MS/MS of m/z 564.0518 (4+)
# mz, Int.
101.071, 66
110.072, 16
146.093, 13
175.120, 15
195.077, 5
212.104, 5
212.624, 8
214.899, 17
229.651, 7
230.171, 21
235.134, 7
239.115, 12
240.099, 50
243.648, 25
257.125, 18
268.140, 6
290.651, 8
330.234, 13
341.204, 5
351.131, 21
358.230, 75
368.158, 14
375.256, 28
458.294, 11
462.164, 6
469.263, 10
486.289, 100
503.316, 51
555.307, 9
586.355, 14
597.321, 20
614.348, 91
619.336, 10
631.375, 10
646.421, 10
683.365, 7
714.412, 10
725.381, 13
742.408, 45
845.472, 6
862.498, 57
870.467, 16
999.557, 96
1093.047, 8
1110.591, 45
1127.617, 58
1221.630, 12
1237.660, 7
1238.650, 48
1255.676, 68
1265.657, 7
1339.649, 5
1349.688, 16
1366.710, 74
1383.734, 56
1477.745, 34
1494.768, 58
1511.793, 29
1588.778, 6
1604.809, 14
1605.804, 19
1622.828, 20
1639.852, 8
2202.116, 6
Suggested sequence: (tmt)-QQQQQQQQHSENK(tmt)R
Estimated confidence: firm, 99%
Molecular formula: C86[13C]8H155N31[15N]2O31
Calculated monoisotopic mass: 2252.1776 Da
Error: +0.2 ppm
Share of listed intensity explained: 74%
Bond coverage: 11 of 13
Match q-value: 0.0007
Stretches of unproven order: S10-E11, N12-K13
Peak labels: 101.071 -> immonium Q, 110.072 -> immonium H, 175.120 -> y1, 230.171 -> intact tag, 257.125 -> int QQ, 330.234 -> a1, 358.230 -> b1, 458.294 -> a2, 469.263 -> b2-NH3, 486.289 -> b2, 555.307 -> y7-H2O^2, 586.355 -> a3, 597.321 -> b3-NH3, 614.348 -> b3, 619.336 -> y8-H2O^2, 646.421 -> y3, 683.365 -> y9-H2O^2, 714.412 -> a4, 725.381 -> b4-NH3, 742.408 -> b4, 845.472 -> y5-NH3, 862.498 -> y5, 870.467 -> b5, 999.557 -> y6, 1110.591 -> y7-NH3, 1127.617 -> y7, 1237.660 -> y8-H2O, 1238.650 -> y8-NH3, 1255.676 -> y8, 1366.710 -> y9-NH3, 1383.734 -> y9, 1494.768 -> y10-NH3, 1511.793 -> y10, 1622.828 -> y11-NH3, 1639.852 -> y11

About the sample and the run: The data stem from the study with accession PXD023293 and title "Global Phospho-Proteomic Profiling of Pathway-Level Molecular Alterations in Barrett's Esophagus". The origin of the sample is Homo sapiens. The sample: material: esophageal biopsy; multiplexed: Barrett's esophagus, paired adjacent normal and non-Barrett's control biopsies. The peptides come from proteins digested with trypsin. Acquired on Q Exactive HF-X. Fragment m/z values are singly charged equivalents where a charge could be assigned, and as recorded otherwise.